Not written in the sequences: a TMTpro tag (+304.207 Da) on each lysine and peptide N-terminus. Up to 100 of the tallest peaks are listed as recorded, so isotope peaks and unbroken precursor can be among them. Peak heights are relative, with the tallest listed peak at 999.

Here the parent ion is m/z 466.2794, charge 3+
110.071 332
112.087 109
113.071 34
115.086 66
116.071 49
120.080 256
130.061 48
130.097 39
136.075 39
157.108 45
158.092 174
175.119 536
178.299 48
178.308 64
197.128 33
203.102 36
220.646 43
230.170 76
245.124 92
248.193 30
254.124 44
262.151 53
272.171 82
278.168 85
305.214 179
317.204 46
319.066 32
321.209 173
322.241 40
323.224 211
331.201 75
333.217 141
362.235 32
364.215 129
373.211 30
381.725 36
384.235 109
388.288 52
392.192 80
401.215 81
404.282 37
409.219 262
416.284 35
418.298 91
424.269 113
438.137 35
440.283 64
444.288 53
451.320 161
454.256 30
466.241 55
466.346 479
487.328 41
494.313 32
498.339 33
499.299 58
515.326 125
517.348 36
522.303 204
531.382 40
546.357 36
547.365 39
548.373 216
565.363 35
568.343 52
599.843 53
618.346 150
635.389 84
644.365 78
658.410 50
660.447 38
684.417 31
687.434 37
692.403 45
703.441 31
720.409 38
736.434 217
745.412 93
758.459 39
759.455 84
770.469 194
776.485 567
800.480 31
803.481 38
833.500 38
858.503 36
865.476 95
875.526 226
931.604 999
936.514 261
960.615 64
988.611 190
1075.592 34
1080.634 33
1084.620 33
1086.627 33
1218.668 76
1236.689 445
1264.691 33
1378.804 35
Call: RAETLIFSR
P(correct): 0.99
Molecular formula: C56[13C]7H106N16[15N]2O17
Monoisotopic mass: 1395.8159 Da
Cleavages seen: 8 of 8
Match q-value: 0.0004
Taxon: Mus musculus
Neutral mass: 1395.816 Da
Stretches of unproven order: none
Annotated peaks:
Imm-R-17	112.09
Imm-F	120.08
y1-18	157.11
y1-17	158.09
y1	175.12
y2-17	245.12
y2	262.15
intact tag	305.21
b3(2+)	331.20
b4-17(2+)	373.21
b4(2+)	381.73
y3-17	392.19
y3	409.22
b2-17	515.33
y4	522.30
b7(2+)	568.34
y5	635.39
b3-17	644.37
y6	736.43
b4-17	745.41
b5-17	858.50
y7	865.48
b5	875.53
y8	936.51
a6	960.62
b6	988.61

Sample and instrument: The sample was taken from Mus musculus. The sample: strain: C57BL/6J; genotype: wild type; mixed in run: ages 6, 15, 24 and 30 months. The digestion used trypsin. The instrument used was Orbitrap Fusion Lumos.